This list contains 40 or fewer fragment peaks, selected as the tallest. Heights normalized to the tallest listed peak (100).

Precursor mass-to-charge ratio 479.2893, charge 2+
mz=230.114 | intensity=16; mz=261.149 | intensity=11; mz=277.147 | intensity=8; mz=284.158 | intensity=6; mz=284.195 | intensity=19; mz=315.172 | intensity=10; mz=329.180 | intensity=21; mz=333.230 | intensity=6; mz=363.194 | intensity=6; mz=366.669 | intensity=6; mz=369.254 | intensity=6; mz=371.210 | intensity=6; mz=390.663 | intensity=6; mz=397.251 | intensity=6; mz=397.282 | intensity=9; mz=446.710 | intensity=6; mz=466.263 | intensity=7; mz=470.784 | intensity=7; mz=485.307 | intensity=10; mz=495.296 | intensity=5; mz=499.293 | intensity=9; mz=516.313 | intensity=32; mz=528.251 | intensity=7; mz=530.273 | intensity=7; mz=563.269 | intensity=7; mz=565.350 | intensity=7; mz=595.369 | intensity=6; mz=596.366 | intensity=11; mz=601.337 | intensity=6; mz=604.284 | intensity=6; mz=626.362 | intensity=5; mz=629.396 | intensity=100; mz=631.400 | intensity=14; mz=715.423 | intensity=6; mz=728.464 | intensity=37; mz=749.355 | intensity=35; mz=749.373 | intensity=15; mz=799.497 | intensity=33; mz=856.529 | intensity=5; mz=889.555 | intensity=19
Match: TGAVIALANK, probability 0.99
Elemental formula: C42H76N12O13
Bonds covered: 5 of 9
Species: Caulobacter vibrioides
What each peak is:
230.114 b3
284.195 AVI internal
315.172 y3-NH3
329.180 b4
397.282 VIAL internal
470.784 parent-NH3++
495.296 b6-H2O
499.293 y5-NH3
516.313 y5
629.396 y6
728.464 y7
799.497 y8
856.529 y9

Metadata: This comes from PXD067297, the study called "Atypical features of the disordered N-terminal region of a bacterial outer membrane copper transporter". The sample analysed here came from Caulobacter vibrioides NA1000. Cleavage enzyme: trypsin. Instrument: timsTOF Pro.